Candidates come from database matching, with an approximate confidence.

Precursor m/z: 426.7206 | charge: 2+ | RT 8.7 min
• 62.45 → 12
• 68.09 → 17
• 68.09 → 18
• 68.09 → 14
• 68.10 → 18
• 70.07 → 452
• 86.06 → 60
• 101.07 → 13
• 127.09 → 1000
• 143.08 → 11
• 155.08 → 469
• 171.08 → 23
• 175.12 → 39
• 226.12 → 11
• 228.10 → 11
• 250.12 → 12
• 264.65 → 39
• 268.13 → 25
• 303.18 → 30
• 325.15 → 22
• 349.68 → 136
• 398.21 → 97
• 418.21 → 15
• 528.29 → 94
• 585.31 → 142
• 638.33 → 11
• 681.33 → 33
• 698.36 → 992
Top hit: GPP[+15.9949]GPQGAR
Estimated confidence: 90%
Error: +2.0 ppm; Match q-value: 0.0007; Neutral mass: 851.427 Da; Residues the ladder does not order: P5-Q6, G7-A8
Assignments:
• 62.45 → 12 <none>
• 68.09 → 17 <none>
• 68.09 → 18 <none>
• 68.09 → 14 <none>
• 68.10 → 18 <none>
• 70.07 → 452 <imm. P>
• 86.06 → 60 <none>
• 101.07 → 13 <imm. Q>
• 127.09 → 1000 <a2>
• 143.08 → 11 <int(P[+15.9949]G-28)>
• 155.08 → 469 <b2>
• 171.08 → 23 <int(P[+15.9949]G)>
• 175.12 → 39 <y1>
• 226.12 → 11 <int(PQ)>
• 228.10 → 11 <none>
• 250.12 → 12 <b3-18>
• 264.65 → 39 <y5^2>
• 268.13 → 25 <b3>
• 303.18 → 30 <y3>
• 325.15 → 22 <b4>
• 349.68 → 136 <y7^2>
• 398.21 → 97 <y8^2>
• 418.21 → 15 <precursor-17^2>
• 528.29 → 94 <y5>
• 585.31 → 142 <y6>
• 638.33 → 11 <none>
• 681.33 → 33 <y7-17>
• 698.36 → 992 <y7>

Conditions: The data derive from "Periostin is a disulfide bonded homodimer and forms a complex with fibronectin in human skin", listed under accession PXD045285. The sample derives from Homo sapiens. Experimental condition: material: skin; fraction: upper gel band. Peptides were produced with trypsin as the protease. Fragmentation: HCD; instrument: Orbitrap Eclipse.